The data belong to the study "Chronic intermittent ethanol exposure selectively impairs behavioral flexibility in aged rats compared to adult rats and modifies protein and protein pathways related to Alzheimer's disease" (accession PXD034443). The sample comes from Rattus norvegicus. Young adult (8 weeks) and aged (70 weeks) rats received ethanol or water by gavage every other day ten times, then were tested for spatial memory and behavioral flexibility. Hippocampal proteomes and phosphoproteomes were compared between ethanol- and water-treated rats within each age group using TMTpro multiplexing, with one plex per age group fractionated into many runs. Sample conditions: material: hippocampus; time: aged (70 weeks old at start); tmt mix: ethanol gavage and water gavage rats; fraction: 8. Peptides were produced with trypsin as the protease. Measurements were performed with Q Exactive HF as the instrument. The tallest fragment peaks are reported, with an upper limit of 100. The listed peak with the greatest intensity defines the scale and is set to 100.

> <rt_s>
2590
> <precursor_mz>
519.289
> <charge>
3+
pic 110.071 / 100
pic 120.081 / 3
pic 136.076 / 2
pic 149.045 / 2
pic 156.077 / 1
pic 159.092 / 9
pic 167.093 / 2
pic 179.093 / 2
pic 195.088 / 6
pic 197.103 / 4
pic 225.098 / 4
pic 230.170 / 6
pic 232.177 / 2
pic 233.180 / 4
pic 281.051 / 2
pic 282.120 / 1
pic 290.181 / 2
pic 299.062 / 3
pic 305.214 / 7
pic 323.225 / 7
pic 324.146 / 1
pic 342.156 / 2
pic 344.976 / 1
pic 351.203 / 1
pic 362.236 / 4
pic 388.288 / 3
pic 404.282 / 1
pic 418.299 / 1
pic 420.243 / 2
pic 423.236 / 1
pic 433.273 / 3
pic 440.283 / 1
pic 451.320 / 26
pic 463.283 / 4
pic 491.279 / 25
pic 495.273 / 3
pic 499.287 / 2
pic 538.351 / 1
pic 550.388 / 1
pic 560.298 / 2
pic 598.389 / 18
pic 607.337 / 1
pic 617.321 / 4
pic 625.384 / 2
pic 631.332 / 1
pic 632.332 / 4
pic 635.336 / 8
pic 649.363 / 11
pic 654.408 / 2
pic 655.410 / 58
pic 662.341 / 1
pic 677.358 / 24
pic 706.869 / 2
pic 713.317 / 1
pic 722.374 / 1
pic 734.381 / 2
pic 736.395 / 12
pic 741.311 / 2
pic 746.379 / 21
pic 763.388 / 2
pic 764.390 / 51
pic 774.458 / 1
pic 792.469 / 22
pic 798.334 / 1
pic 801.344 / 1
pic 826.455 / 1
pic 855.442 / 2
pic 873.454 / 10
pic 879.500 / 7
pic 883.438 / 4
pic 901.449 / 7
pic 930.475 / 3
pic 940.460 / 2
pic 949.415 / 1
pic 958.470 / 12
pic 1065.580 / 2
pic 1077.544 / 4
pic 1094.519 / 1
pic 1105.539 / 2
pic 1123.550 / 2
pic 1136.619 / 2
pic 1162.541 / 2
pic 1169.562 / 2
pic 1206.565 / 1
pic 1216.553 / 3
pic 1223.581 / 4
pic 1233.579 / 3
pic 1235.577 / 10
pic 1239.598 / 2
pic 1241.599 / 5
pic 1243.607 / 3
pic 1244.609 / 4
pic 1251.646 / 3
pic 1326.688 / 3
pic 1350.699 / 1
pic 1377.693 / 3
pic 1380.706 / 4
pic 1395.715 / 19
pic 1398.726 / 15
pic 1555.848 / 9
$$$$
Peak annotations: 451.320: y1, 598.389: y2, 655.410: y3, 792.469: y4, 879.500: y5, 1065.580: y6, 362.236: b1, 491.279: b2, 677.358: b3, 764.390: b4, 901.449: b5, 958.470: b6, 1105.539: b7, 774.458: y4-H2O, 746.379: b4-H2O, 883.438: b5-H2O, 940.460: b6-H2O, 463.283: a2, 649.363: a3, 736.395: a4, 873.454: a5, 930.475: a6, 1077.544: a7, 1555.848: parent, 167.093: HG-CO internal, 195.088: HG internal, 197.103: SH-CO internal, 225.098: SH internal, 282.120: SHG internal, 342.156: HGF internal, 110.071: Imm-H, 120.081: Imm-F, 159.092: Imm-W, 305.214: whole tag
Matches:
#1 (tmtpro)-GEWSHGFK(tmtpro), probability 99%
Share of listed intensity explained: 71%; Cleavages seen: 7 of 7; Residues the ladder does not order: none